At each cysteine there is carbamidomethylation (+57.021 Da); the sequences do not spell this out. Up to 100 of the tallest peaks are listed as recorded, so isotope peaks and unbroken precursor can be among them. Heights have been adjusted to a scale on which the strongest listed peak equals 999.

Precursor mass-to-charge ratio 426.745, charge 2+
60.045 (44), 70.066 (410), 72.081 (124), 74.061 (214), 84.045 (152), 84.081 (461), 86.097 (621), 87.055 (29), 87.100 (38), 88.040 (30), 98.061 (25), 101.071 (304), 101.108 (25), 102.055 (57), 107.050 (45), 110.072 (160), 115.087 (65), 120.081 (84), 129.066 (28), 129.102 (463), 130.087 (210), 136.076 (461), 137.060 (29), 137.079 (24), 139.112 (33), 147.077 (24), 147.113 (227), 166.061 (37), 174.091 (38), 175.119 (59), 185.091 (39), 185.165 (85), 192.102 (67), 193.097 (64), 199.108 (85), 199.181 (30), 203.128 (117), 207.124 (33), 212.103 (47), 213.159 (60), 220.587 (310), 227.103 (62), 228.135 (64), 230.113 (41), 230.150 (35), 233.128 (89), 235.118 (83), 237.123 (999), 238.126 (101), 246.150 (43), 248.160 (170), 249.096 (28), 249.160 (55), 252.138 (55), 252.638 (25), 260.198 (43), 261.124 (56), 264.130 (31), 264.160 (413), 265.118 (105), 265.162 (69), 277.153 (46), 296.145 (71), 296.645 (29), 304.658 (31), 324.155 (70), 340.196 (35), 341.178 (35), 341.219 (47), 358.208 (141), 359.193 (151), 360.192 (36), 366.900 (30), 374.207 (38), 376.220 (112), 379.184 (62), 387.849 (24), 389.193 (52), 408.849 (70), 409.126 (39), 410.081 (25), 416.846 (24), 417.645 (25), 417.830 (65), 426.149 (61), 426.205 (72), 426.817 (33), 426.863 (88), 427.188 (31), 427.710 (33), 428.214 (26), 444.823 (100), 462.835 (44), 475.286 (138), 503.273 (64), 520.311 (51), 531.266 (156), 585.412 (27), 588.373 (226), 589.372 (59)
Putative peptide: TYLVQTK
ID confidence: firm, 99%
Next best: nothing close
Modifications: none
Formula: C39H65N9O12
Calculated mass: 851.4753 Da
Bonds covered: 5 of 6
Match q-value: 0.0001
Neutral mass: 851.475 Da
Order not shown by the fragments: T1-Y2
Peak assignments:
- 147.113: y1
- 248.160: y2
- 376.220: y3
- 475.286: y4
- 588.373: y5
- 265.118: b2
- 129.102: y1-H2O
- 130.087: y1-NH3
- 230.150: y2-H2O
- 358.208: y3-H2O
- 359.193: y3-NH3
- 360.192: b3-H2O
- 74.061: a1
- 237.123: a2
- 341.219: int LVQ
- 72.081: Imm-V
- 84.045: Imm-Q-NH3
- 84.081: Imm-K-NH3
- 86.097: Imm-L/I
- 101.071: Imm-Q
- 101.108: Imm-K
- 136.076: Imm-Y
- 87.100: Imm-L/I isotope
- 137.079: Imm-Y isotope
- 238.126: a2 isotope
- 589.372: y5 isotope

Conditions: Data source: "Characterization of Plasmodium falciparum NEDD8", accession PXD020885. The analysed material came from Saccharomyces cerevisiae. Recorded for this sample: strain: BY4741; material: anti-HA immunoprecipitate of cell lysate; genotype: wild type; treatment: anti-HA immunoprecipitation; medium: YPD; extract: in-gel tryptic digest. The digestion used trypsin. Instrument: Q Exactive HF, HCD.